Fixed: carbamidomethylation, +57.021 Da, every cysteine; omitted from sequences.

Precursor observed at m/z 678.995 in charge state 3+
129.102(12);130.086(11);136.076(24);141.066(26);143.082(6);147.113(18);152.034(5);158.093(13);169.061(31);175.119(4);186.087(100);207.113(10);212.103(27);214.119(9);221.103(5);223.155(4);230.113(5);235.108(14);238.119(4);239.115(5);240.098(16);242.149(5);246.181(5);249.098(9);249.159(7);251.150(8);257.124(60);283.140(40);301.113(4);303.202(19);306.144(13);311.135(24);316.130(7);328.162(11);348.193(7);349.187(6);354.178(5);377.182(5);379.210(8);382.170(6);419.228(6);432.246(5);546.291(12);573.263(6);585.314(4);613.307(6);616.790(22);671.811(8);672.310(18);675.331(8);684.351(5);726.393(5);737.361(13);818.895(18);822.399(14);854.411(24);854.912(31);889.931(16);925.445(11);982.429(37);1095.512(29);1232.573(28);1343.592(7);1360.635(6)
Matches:
1. ANAAAYLQHLCFENEGVK (confidence 99%)
Molecular formula: C89H135N25O28S
Calculated monoisotopic mass: 2033.9629 Da
Species: Homo sapiens
Residues whose order the peaks leave open: A1-N2, L7-Q8
Peak annotations: 147.113 is y1 | 246.181 is y2 | 303.202 is y3 | 432.246 is y4 | 546.291 is y5 | 675.331 is y6 | 822.399 is y7 | 982.429 is y8 | 1095.512 is y9 | 1232.573 is y10 | 616.790 is y10²⁺ | 737.361 is y12²⁺ | 818.895 is y13²⁺ | 854.411 is y14²⁺ | 889.931 is y15²⁺ | 925.445 is y16²⁺ | 186.087 is b2 | 257.124 is b3 | 328.162 is b4 | 129.102 is y1-H2O | 130.086 is y1-NH3 | 169.061 is b2-NH3 | 239.115 is b3-H2O | 240.098 is b3-NH3 | 311.135 is b4-NH3 | 382.170 is b5-NH3 | 672.310 is b12-NH3²⁺ | 158.093 is a2 | 143.082 is int. AA | 207.113 is int. AY-CO | 214.119 is int. AAA | 223.155 is int. HL-CO | 235.108 is int. AY | 242.149 is int. LQ | 251.150 is int. HL | 301.113 is int. NEG | 306.144 is int. AAY | 348.193 is int. AYL | 377.182 is int. AAAY | 379.210 is int. LQH | 419.228 is int. AAYL | 136.076 is immonium Y | 854.912 is y14²⁺ isotope

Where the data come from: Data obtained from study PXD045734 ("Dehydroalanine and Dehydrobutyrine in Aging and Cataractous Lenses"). The specimen is from Homo sapiens. Proteins were digested with trypsin. Acquisition: HCD on Q Exactive.